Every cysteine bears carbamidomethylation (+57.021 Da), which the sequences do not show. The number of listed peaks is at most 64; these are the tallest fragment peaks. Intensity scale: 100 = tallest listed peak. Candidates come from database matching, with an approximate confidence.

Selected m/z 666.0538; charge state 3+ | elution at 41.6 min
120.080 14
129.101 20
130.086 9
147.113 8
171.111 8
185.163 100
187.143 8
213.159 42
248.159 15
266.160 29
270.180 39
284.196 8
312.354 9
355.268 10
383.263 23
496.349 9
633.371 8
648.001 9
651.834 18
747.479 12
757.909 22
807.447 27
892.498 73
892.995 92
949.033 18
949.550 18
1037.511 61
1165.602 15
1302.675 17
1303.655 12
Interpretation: VLGLVLVHKPYEVSDVTK
Estimated probability: 99%
Also possible: none
Mods: none | Chemical formula: C93H154N22O26 | Explained intensity: 85% | Cleavages seen: 10 of 17 | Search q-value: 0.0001 | Protein match: AD domain-containing protein (CELE_M142.5, A0A486WUL5) | Protein positions: 148-165 | Taxon: Caenorhabditis elegans | Measured neutral mass: 1995.140 Da | Residues whose order the peaks leave open: L6-V7, P10-V16
What each peak is: 129.101 = y1-H2O, 130.086 = y1-NH3, 147.113 = y1, 171.111 = internal LG, 185.163 = a2, 213.159 = b2, 248.159 = y2, 266.160 = internal HK, 270.180 = b3, 284.196 = internal LGL, 355.268 = a4, 383.263 = b4, 651.834 = y11^2, 757.909 = y13^2, 807.447 = y14^2, 892.498 = y16^2, 892.995 = y16^2 M+1, 949.033 = y17^2, 1037.511 = y9, 1165.602 = y10

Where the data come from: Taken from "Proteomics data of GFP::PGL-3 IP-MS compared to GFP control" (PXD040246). Material from Caenorhabditis elegans was analysed. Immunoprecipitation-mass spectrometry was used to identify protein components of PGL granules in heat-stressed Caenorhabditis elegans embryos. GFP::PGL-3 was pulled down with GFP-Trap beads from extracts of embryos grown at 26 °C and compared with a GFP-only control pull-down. The sample: material: embryos; treatment: heat stress (26 °C); extract: GFP-Trap immunoprecipitation. The peptides come from proteins digested with trypsin. Tandem mass spectra were obtained on Orbitrap Exploris 480 by means of HCD fragmentation.